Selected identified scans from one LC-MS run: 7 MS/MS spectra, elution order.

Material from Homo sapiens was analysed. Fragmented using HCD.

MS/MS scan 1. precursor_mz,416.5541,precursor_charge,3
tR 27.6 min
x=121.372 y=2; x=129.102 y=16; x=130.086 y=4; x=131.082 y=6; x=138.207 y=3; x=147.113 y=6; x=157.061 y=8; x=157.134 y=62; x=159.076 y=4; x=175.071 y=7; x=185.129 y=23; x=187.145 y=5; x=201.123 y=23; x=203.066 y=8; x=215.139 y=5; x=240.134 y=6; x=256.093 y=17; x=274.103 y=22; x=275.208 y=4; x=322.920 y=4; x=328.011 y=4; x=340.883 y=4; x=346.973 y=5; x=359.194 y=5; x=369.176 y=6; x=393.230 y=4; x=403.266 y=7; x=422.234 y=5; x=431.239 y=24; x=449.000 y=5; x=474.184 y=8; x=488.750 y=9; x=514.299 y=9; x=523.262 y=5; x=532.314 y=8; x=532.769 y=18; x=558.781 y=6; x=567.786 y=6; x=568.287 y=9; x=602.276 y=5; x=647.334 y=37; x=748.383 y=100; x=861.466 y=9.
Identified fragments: 147.113 is y_1 +K; 275.208 is y_2 +K; 403.266 is y_3 +Q; 532.314 is y_4 +E; 647.334 is y_5 +D; 748.383 is y_6 +T; 861.466 is y_7 +I; 431.239 is y_7^2; 488.750 is y_8^2 +D; 567.786 is y_10^2 +AS; 185.129 is b_2 +LA; 129.102 is y_1-H2O; 130.086 is y_1-NH3; 514.299 is y_4-H2O; 422.234 is y_7-H2O^2; 523.262 is y_9-H2O^2; 558.781 is y_10-H2O^2; 369.176 is b_4-H2O; 157.134 is a_2; 131.082 is internal AS-CO; 159.076 is internal AS; 175.071 is internal SD-CO; 187.145 is internal IT-CO; 203.066 is internal SD; 215.139 is internal IT; 256.093 is internal ASD-H2O; 274.103 is internal ASD; 474.184 is internal TDEQ; 568.287 is y_10^2 isotope
Assignment: LASDITDEQKK (0.99)
Precursor error: -0.0 ppm | Backbone bonds with an ion: 10 of 10 | Protein's organism: Homo sapiens

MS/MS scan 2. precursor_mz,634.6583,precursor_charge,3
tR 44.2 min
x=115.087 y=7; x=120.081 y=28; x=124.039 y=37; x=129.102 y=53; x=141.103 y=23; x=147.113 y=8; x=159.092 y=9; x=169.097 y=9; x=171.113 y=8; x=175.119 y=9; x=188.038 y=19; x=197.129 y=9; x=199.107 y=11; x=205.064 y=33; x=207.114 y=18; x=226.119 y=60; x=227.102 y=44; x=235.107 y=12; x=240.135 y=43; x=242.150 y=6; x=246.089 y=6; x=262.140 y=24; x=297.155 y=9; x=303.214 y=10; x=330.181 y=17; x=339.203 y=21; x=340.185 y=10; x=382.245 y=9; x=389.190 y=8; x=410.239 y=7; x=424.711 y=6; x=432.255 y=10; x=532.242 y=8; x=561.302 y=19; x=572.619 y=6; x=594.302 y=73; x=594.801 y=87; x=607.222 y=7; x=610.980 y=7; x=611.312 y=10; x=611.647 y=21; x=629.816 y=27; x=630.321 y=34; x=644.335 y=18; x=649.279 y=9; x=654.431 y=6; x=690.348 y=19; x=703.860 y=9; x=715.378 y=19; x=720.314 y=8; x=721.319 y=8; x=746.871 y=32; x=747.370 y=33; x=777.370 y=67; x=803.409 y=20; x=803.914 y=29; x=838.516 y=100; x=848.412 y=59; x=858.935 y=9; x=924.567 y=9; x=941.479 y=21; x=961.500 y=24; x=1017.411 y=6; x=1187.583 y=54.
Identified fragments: 147.113 is y_1 +K; 303.214 is y_2 +R; 432.255 is y_3 +E; 561.302 is y_4 +E; 690.348 is y_5 +E; 777.370 is y_6 +S; 389.190 is y_6^2; 848.412 is y_7 +A; 424.711 is y_7^2; 961.500 is y_8 +I; 1187.583 is y_10 +PE; 594.302 is y_10^2; 629.816 is y_11^2 +A; 746.871 is y_13^2 +SF; 803.409 is y_14^2 +I; 610.980 is y_16^3 +PQ; 169.097 is b_2 +AP; 297.155 is b_3 +Q; 410.239 is b_4 +I; 644.335 is b_6 +SF; 715.378 is b_7 +A; 941.479 is b_9 +PE; 129.102 is y_1-H2O; 858.935 is y_15-NH3^2; 141.103 is a_2; 382.245 is a_4; 199.107 is internal PE-CO; 207.114 is internal SF-CO; 226.119 is internal PQ; 227.102 is internal PE; 235.107 is internal SF; 242.150 is internal QI; 339.203 is internal PQI; 340.185 is internal PEI; 120.081 is immonium F; 594.801 is y_10^2 isotope; 611.312 is y_16^3 isotope; 611.647 is y_16^3 2nd isotope; 630.321 is y_11^2 isotope; 747.370 is y_13^2 isotope; 803.914 is y_14^2 isotope
Assignment: APQISFAPEIASEEERK (0.99)
Precursor error: +0.0 ppm | Backbone bonds with an ion: 14 of 16 | Protein's organism: Homo sapiens

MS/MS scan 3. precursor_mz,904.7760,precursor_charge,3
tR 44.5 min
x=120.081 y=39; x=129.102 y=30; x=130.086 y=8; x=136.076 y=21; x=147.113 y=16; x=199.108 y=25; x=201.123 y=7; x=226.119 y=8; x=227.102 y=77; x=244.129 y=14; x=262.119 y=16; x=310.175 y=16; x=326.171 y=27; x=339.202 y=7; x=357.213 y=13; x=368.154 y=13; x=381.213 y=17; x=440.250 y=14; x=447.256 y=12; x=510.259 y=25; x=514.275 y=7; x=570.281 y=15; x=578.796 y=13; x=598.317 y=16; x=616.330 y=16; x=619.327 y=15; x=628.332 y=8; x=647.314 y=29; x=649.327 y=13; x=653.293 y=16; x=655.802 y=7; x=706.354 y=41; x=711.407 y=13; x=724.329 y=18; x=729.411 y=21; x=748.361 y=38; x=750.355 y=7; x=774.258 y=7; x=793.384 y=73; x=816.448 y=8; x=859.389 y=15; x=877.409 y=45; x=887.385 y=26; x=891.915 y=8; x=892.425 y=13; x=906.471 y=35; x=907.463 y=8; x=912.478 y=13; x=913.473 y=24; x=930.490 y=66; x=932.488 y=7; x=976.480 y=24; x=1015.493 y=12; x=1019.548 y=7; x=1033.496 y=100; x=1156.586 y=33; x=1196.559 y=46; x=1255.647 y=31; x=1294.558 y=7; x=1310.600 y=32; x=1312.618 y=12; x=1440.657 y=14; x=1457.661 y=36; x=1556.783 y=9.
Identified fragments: 147.113 is y_1 +K; 310.175 is y_2 +Y; 381.213 is y_3 +A; 510.259 is y_4 +E; 647.314 is y_5 +H; 748.361 is y_6 +T; 877.409 is y_7 +E; 976.480 is y_8 +V; 1033.496 is y_9 +G; 1196.559 is y_10 +Y; 1310.600 is y_11 +N; 655.802 is y_11^2; 1457.661 is y_12 +F; 891.915 is y_15^2 +PEV; 244.129 is b_2 +KD; 357.213 is b_3 +I; 616.330 is b_6 +TGT; 729.411 is b_7 +L; 816.448 is b_8 +S; 930.490 is b_9 +N; 514.275 is b_10^2 +P; 1156.586 is b_11 +E; 578.796 is b_11^2; 1255.647 is b_12 +V; 628.332 is b_12^2; 129.102 is y_1-H2O; 130.086 is y_1-NH3; 859.389 is y_7-H2O; 1015.493 is y_9-H2O; 1440.657 is y_12-NH3; 226.119 is b_2-H2O; 227.102 is b_2-NH3; 339.202 is b_3-H2O; 440.250 is b_4-H2O; 598.317 is b_6-H2O; 711.407 is b_7-H2O; 912.478 is b_9-H2O; 913.473 is b_9-NH3; 570.281 is b_11-NH3^2; 619.327 is b_12-H2O^2; 201.123 is internal LS; 262.119 is internal FN; 326.171 is internal PEV; 368.154 is internal ETH; 120.081 is immonium F; 136.076 is immonium Y
Assignment: KDITGTLSNPEVFNYGVETHEAYK (0.99)
Precursor error: -0.6 ppm | Backbone bonds with an ion: 20 of 23 | Protein's organism: Homo sapiens

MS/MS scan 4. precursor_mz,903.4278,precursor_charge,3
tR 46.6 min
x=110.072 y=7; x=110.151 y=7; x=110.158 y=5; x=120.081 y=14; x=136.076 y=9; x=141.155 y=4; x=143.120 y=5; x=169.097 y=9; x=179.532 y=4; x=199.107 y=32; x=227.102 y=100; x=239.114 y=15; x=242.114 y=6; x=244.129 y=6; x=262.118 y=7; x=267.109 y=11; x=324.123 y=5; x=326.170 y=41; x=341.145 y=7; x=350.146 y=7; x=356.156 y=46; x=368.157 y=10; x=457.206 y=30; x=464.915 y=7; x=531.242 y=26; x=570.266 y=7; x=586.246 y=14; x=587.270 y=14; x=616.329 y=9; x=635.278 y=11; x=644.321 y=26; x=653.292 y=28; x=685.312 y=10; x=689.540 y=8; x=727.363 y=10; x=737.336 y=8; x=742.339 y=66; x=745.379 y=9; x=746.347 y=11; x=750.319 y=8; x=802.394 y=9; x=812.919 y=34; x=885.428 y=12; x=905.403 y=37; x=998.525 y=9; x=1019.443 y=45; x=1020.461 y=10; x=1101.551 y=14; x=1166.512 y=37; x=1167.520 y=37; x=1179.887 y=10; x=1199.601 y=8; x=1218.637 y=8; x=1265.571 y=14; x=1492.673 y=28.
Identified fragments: 356.156 is y_3 +HEA; 457.206 is y_4 +T; 586.246 is y_5 +E; 685.312 is y_6 +V; 742.339 is y_7 +G; 905.403 is y_8 +Y; 1019.443 is y_9 +N; 1166.512 is y_10 +F; 1265.571 is y_11 +V; 746.347 is y_13^2 +PE; 531.242 is b_5; 644.321 is b_6 +I; 745.379 is b_7 +T; 802.394 is b_8 +G; 737.336 is y_13-H2O^2; 727.363 is b_7-H2O; 885.428 is b_9-H2O; 998.525 is b_10-H2O; 1199.601 is b_12-H2O; 616.329 is a_6; 199.107 is internal PE-CO; 227.102 is internal PE; 239.114 is internal TH; 244.129 is internal DK; 262.118 is internal FN; 267.109 is internal HE; 326.170 is internal PEV; 341.145 is internal NPE; 350.146 is internal ETH-H2O; 368.157 is internal ETH; 110.072 is immonium H; 120.081 is immonium F; 136.076 is immonium Y; 1167.520 is y_10 isotope
Assignment: ATDKDITGTLSNPEVFNYGVETHEA (0.99)
Precursor error: +0.1 ppm | Backbone bonds with an ion: 14 of 24 | Protein's organism: Homo sapiens

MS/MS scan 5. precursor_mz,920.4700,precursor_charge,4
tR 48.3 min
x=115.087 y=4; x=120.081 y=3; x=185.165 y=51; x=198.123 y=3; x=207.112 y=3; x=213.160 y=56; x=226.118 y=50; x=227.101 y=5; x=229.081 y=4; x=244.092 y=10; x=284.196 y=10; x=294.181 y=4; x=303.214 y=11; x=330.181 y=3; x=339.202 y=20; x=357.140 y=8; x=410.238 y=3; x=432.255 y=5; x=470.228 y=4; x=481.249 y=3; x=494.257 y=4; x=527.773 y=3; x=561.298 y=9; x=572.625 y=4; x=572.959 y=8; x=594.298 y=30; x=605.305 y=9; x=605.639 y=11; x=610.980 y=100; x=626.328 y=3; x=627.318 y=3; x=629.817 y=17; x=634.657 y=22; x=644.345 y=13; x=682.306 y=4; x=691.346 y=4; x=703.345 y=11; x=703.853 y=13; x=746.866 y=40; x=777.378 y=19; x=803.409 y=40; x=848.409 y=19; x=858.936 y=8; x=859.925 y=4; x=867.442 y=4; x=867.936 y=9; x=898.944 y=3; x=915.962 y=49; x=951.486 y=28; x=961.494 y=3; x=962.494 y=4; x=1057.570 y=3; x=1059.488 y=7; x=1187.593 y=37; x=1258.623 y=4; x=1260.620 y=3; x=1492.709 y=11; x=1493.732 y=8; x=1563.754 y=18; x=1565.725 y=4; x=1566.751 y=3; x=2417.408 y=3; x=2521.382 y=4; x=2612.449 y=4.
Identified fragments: 303.214 is y_2 +RK; 432.255 is y_3 +E; 561.298 is y_4 +E; 777.378 is y_6 +SE; 848.409 is y_7 +A; 961.494 is y_8 +I; 481.249 is y_8^2; 1187.593 is y_10 +PE; 594.298 is y_10^2; 1258.623 is y_11 +A; 629.817 is y_11^2; 703.345 is y_12^2 +F; 746.866 is y_13^2 +S; 803.409 is y_14^2 +I; 867.442 is y_15^2 +Q; 915.962 is y_16^2 +P; 610.980 is y_16^3; 951.486 is y_17^2 +A; 634.657 is y_17^3; 1057.570 is y_19^2 +VL; 185.165 is internal VL-CO; 198.123 is internal PQ-CO; 213.160 is internal VL; 226.118 is internal PQ; 227.101 is internal PE; 284.196 is internal VLA; 339.202 is internal PQI; 410.238 is internal LAPQ; 120.081 is immonium F; 703.853 is y_12^2 isotope; 962.494 is y_8 isotope
Assignment: (ac)-PLQHGTLHFC(cam)GFKVLAPQISFAPEIASEEERK (0.90)
Precursor error: -4.2 ppm | Backbone bonds with an ion: 15 of 31 | Protein's organism: Homo sapiens

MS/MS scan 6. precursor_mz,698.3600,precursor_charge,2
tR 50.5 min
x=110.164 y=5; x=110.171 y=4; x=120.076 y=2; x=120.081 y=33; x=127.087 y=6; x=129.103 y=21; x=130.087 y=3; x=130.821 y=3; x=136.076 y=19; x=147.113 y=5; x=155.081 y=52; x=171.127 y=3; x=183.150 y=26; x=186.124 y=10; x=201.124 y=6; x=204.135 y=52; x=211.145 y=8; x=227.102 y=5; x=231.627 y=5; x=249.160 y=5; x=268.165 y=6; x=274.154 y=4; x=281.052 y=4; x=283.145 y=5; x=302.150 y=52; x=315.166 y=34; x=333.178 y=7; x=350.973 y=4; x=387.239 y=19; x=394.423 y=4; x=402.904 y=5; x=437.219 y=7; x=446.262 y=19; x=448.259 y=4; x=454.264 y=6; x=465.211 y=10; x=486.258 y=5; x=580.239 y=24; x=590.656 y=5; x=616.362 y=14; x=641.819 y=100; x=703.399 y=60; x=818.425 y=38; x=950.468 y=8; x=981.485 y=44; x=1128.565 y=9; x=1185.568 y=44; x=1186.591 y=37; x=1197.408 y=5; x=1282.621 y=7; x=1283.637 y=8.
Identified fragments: 147.113 is y_1 +K; 204.135 is y_2 +G; 333.178 is y_3 +Q(deam); 446.262 is y_4 +L; 616.362 is y_6 +GL; 703.399 is y_7 +S; 818.425 is y_8 +D; 981.485 is y_9 +Y; 1128.565 is y_10 +F; 1185.568 is y_11 +G; 1282.621 is y_12 +P; 641.819 is y_12^2; 211.145 is b_2 +IP; 268.165 is b_3 +G; 950.468 is b_9; 129.103 is y_1-H2O; 130.087 is y_1-NH3; 186.124 is y_2-H2O; 315.166 is y_3-H2O; 183.150 is a_2; 127.087 is internal PG-CO; 155.081 is internal PG; 302.150 is internal PGF; 465.211 is internal PGFY; 580.239 is internal PGFYD; 120.081 is immonium F; 136.076 is immonium Y
Assignment: IPGFYDSGLLQ(deam)GK (0.99)
Precursor error: -2.0 ppm | Backbone bonds with an ion: 11 of 12 | Protein's organism: Homo sapiens

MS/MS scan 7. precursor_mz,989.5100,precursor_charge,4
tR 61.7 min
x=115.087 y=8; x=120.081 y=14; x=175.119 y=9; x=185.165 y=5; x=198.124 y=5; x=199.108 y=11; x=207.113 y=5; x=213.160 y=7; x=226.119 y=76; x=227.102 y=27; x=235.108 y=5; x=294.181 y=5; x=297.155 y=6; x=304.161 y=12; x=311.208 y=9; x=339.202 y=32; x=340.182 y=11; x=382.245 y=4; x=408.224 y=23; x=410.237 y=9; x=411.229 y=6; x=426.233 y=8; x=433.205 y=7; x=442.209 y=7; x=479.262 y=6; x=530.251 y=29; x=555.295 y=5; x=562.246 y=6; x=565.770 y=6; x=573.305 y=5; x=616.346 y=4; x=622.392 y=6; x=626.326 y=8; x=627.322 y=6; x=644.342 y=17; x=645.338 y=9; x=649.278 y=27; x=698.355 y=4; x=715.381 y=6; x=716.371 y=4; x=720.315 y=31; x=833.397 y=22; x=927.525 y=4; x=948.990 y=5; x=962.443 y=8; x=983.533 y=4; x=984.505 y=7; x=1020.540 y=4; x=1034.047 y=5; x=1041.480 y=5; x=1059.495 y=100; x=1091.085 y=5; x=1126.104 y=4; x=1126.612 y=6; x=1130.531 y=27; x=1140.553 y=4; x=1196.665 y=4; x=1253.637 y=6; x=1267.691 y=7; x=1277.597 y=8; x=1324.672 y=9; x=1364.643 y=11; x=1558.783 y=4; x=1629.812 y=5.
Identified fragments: 175.119 is y_1 +R; 304.161 is y_2 +E; 433.205 is y_3 +E; 562.246 is y_4 +E; 649.278 is y_5 +S; 720.315 is y_6 +A; 833.397 is y_7 +I; 962.443 is y_8 +E; 1059.495 is y_9 +P; 530.251 is y_9^2; 1130.531 is y_10 +A; 565.770 is y_10^2; 1277.597 is y_11 +F; 1364.643 is y_12 +S; 1041.480 is y_9-H2O; 984.505 is y_18-H2O^2; 185.165 is internal VL-CO; 198.124 is internal PQ-CO; 199.108 is internal PE-CO; 207.113 is internal SF-CO; 213.160 is internal VL; 226.119 is internal PQ; 227.102 is internal PE; 235.108 is internal SF; 297.155 is internal APQ; 339.202 is internal PLQ; 410.237 is internal LAPQ; 426.233 is internal PQIS; 573.305 is internal PQISF; 644.342 is internal PQISFA; 120.081 is immonium F
Assignment: FLWPLQHGTLHFC(cam)GFKVLAPQISFAPEIASEEER (0.90)
Precursor error: +4.6 ppm | Backbone bonds with an ion: 12 of 33 | Protein's organism: Homo sapiens